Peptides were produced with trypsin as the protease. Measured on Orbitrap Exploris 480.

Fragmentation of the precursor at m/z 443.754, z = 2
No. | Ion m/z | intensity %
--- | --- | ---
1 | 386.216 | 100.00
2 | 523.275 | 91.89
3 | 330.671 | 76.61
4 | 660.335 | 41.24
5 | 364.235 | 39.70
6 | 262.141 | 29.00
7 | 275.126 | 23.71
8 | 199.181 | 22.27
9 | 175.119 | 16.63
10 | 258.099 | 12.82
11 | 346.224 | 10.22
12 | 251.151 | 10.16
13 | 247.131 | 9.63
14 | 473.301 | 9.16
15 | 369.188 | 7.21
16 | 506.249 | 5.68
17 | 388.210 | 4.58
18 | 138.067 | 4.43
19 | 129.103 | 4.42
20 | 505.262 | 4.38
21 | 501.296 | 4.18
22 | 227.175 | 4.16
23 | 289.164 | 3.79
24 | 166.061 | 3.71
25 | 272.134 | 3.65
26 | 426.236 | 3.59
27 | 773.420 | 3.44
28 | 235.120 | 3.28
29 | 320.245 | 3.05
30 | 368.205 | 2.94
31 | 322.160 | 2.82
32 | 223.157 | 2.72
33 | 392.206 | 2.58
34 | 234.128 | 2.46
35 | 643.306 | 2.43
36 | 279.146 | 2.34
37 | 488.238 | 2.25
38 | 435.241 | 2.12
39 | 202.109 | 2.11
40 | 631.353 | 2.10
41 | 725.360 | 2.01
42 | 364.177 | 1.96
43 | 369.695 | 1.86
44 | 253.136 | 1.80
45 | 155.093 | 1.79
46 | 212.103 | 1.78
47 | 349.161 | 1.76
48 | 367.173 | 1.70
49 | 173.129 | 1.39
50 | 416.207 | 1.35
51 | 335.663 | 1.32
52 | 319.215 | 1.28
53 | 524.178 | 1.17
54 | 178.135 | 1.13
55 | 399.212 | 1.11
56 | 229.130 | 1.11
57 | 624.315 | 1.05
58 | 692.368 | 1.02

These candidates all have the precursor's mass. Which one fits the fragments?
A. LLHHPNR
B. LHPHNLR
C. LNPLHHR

The answer is LLHHPNR, option A.

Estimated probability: 0.99
Identified fragments:
mz,ion
175.119,y1
199.181,a2
212.103,int(PN)
227.175,b2
235.120,int(HP)
247.131,int(HH-CO)
251.151,b4++
262.141,y4++
272.134,y2-NH3
275.126,int(HH)
289.164,y2
322.160,y5-NH3++
330.671,y5++
346.224,b3-H2O
349.161,int(HPN)
364.235,b3
368.205,y3-H2O
369.188,y3-NH3
386.216,y3
388.210,int(LHH)
435.241,p-NH3++
473.301,a4
501.296,b4
505.262,y4-H2O
506.249,y4-NH3
523.275,y4
643.306,y5-NH3
660.335,y5
773.420,y6